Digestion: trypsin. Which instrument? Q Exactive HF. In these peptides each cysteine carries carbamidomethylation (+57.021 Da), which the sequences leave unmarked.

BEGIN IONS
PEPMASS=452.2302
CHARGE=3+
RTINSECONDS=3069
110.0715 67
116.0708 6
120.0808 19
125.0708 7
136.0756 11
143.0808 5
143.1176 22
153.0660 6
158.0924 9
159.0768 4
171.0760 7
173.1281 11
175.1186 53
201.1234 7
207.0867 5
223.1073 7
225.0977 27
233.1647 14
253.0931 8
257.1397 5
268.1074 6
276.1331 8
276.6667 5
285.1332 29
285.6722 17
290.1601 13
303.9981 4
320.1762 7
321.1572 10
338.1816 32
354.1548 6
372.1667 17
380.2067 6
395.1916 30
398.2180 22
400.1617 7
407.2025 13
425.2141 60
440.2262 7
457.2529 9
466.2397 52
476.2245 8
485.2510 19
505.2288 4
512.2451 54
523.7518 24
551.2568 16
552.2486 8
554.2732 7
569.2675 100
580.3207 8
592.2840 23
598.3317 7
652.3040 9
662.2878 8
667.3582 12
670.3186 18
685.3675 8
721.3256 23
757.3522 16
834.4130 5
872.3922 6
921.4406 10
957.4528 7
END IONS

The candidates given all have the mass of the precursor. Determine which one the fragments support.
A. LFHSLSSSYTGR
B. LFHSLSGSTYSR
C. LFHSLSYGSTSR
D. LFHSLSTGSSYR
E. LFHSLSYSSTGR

LFHSLSTGSSYR (D).

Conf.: 0.99
Labelled peaks: y1 at 175.1186 | y2 at 338.1816 | y3 at 425.2141 | y4 at 512.2451 | y5 at 569.2675 | y5++ at 285.1332 | y6 at 670.3186 | y7 at 757.3522 | y9 at 957.4528 | b3 at 398.2180 | b4 at 485.2510 | b5 at 598.3317 | b6 at 685.3675 | y1-NH3 at 158.0924 | y2-NH3 at 321.1572 | y3-H2O at 407.2025 | y5-H2O at 551.2568 | y5-NH3 at 552.2486 | y5-H2O++ at 276.1331 | y6-H2O at 652.3040 | b3-H2O at 380.2067 | b5-H2O at 580.3207 | b6-H2O at 667.3582 | a2 at 233.1647 | a4 at 457.2529 | internal-TG at 159.0768 | internal-SL-CO at 173.1281 | internal-SL at 201.1234 | internal-HS-H2O at 207.0867 | internal-HS at 225.0977 | internal-FHS-H2O at 354.1548 | internal-FHS at 372.1667 | Imm-H at 110.0715 | Imm-F at 120.0808 | Imm-Y at 136.0756